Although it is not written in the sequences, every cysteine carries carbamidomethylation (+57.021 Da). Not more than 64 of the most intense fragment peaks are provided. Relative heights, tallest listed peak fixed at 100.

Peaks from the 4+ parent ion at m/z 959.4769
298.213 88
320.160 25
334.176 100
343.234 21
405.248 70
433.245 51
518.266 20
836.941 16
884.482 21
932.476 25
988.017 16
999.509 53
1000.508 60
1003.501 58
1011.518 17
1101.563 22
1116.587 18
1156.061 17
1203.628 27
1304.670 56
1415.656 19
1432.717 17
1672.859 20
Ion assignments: 518.266 -> y4, 932.476 -> y8, 1003.501 -> y9, 1116.587 -> y10, 1203.628 -> y11, 1304.670 -> y12, 1432.717 -> y13, 298.213 -> b3
Sequence: LIAVTQLTSTSEEQM[+15.9949]HDFQNIQTSLAESVVHYAK (60%)

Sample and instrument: The sample under study is from Streptococcus mutans serotype C. Sample details: material: cytoplasmic membrane; medium: Terleckyj defined medium; genotype: sfp deletion. Digestion protease: trypsin. Analysis was carried out on Q Exactive HF.